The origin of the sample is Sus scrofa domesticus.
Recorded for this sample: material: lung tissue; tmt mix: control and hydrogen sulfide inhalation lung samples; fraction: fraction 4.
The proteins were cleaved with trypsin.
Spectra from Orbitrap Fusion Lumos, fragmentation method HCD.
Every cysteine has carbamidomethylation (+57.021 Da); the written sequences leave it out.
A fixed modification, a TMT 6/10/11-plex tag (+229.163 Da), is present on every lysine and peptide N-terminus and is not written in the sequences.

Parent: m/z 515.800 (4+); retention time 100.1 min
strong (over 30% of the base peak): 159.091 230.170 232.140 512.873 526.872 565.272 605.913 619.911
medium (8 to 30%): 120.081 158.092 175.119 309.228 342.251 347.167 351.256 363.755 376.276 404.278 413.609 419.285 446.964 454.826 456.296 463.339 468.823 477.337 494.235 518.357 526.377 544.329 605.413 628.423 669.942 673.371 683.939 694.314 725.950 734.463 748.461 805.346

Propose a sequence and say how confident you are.
KRPIVWQEAFDGR
Estimated probability: 99%

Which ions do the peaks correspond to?
  175.119 y1
  232.140 y2
  347.167 y3
  494.235 y4
  565.272 y5
  694.314 y6
  477.337 b4++
  526.872 b5++
  619.911 b6++
  413.609 b6+++
  683.939 b7++
  456.296 b7+++
  748.461 b8++
  158.092 y1-NH3
  805.346 y7-NH3
  363.755 b2-NH3++
  468.823 b4-NH3++
  518.357 b5-NH3++
  120.081 imm(F)
  159.091 imm(W)
  230.170 cleaved tag